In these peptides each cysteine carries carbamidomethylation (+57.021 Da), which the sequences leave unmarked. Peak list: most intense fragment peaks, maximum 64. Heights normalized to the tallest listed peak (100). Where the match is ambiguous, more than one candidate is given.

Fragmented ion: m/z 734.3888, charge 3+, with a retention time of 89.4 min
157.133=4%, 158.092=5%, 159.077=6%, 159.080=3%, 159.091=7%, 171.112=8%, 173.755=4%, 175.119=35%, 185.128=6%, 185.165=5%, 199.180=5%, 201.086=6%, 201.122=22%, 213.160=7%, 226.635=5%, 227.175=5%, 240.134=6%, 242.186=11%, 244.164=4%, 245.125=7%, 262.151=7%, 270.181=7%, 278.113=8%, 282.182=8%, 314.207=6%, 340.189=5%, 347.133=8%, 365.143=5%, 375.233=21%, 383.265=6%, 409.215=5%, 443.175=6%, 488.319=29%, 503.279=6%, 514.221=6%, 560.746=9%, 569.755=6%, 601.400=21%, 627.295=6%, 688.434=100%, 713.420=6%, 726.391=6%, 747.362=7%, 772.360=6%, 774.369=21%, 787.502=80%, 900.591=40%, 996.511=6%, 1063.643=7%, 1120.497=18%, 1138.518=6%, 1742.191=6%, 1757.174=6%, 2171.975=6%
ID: FPETDAIYNSYLVSLLISR
ID confidence: 99%
Molecular formula: C102H157N23O31
Monoisotopic mass: 2200.1416 Da
Precursor mass error: +1.4 ppm
Intensity explained: 75%
Cleavages seen: 11 of 18
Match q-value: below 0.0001
Order taken from the database: F1-P2, E3-I7, Y8-S10
Assigned peaks: internal AI-CO (157.133), y1-NH3 (158.092), y1 (175.119), internal AI (185.128), internal LV-CO (185.165), internal LL-CO (199.180), internal SL (201.122), internal LV (213.160), internal LL (227.175), b2 (245.125), y2 (262.151), internal YN (278.113), internal SLL (314.207), internal YNS-H2O (347.133), internal YNS (365.143), y3 (375.233), internal PETD (443.175), y4 (488.319), y5 (601.400), internal PETDAI (627.295), y6 (688.434), b7 (774.369), y7 (787.502), y8 (900.591), y9 (1063.643), b10-H2O (1120.497), b10 (1138.518)

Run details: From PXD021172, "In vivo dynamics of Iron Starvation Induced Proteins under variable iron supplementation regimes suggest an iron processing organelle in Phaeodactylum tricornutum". Sample from Phaeodactylum tricornutum. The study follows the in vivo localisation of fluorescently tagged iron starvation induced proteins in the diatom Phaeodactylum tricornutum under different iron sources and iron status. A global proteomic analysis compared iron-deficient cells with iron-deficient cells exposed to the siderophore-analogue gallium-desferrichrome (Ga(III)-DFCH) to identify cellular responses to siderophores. Recorded for this sample: material: cells. Digestion was done with trypsin. The instrument used was Q Exactive Plus.